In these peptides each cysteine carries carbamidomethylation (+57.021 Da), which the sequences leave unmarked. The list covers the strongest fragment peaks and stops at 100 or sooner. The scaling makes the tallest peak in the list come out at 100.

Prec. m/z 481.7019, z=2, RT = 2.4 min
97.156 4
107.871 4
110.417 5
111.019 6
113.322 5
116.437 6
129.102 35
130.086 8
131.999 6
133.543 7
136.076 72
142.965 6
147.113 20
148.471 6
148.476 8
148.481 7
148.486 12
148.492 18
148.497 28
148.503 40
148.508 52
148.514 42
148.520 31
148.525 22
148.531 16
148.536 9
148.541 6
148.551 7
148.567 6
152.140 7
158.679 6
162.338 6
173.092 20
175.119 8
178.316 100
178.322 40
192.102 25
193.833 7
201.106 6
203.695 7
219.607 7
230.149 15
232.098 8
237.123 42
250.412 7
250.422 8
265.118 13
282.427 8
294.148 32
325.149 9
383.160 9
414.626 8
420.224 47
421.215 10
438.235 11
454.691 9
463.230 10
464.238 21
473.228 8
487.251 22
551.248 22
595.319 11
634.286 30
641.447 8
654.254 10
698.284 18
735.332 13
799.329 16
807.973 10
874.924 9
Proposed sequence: YTM(ox)AADM(ox)K
Chance of being right: 99%
Could also be: none
Formula: C39H63N9O15S2 | Matched intensity: 31% | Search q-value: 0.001 | Observed mass: 961.389 Da | Residues whose order the peaks leave open: A4-D6
Ion assignments:
y1-H2O 129.102
y1-NH3 130.086
Y immonium 136.076
y1 147.113
y2-CH4SO 230.149
y4-NH3++ 232.098
a2 237.123
b2 265.118
y2 294.148
y5-CH4SO 487.251
y5 551.248
y6-CH4SO 634.286
y6 698.284
y7-CH4SO 735.332
y7 799.329

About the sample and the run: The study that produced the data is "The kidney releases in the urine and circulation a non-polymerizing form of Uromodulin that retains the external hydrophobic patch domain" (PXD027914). Sample conditions: organism: Homo sapiens; method: Orbitrap Fusion Lumos, trypsin digest, EThcD. The protease used was trypsin. Frag. method: HCD.